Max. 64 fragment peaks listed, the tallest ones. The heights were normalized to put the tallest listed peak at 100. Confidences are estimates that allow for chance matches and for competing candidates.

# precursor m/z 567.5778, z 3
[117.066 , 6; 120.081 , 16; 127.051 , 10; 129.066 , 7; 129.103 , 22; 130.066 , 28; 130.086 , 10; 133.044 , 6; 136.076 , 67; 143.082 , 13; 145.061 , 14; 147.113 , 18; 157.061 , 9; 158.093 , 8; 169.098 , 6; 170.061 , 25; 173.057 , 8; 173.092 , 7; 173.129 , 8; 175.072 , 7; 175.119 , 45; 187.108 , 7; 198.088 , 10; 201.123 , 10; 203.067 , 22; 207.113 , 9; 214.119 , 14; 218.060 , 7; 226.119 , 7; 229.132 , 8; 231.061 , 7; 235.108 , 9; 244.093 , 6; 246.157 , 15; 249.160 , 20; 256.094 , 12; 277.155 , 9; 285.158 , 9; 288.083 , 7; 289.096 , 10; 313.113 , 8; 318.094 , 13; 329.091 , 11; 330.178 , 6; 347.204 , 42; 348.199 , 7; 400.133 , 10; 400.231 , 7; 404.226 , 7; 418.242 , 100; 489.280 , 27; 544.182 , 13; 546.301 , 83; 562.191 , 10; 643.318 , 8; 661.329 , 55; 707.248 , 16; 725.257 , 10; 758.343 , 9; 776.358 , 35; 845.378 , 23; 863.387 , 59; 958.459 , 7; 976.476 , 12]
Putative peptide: GSEGC[Carbamidomethyl]AYLSDDGAATAR (very strong, 99%)
Modified residues: carbamidomethylation on C5
Monoisotopic mass: 1699.7108 Da
Precursor mass error: +0.5 ppm
Intensity explained: 81%
Taxon: Homo sapiens
Measured neutral mass: 1699.712 Da
Order taken from the database: G1-S2, E3-A6
Ions assigned: 117.07: a2; 127.05: b2-18; 129.07: internal GA; 133.04: Imm-C(cam); 136.08: Imm-Y; 143.08: internal AA; 145.06: b2; 158.09: y1-17; 173.06: internal DG; 173.09: internal AT; 173.13: internal LS-28; 175.07: internal SD-28; 175.12: y1; 201.12: internal LS; 203.07: internal SD; 207.11: internal AY-28; 218.06: internal GC[Carbamidomethyl]; 229.13: y2-17; 231.06: internal DD; 235.11: internal AY; 244.09: internal DGA; 246.16: y2; 249.16: internal YL-28; 256.09: b3-18; 277.16: internal YL; 288.08: internal DDG; 289.10: internal GC[Carbamidomethyl]A; 313.11: b4-18; 318.09: internal SDD; 330.18: y3-17; 347.20: y3; 400.23: y4-18; 418.24: y4; 489.28: y5; 544.18: b6-18; 546.30: y6; 562.19: b6; 643.32: y7-18; 661.33: y7; 707.25: b7-18; 725.26: b7; 758.34: y8-18; 776.36: y8; 845.38: y9-18; 863.39: y9; 958.46: y10-18; 976.48: y10

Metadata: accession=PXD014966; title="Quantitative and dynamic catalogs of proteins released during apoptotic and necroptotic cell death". The specimen is from Homo sapiens. Experimental condition: time: 7 h; method: label-free. enzyme=trypsin. Fragmentation technique: HCD.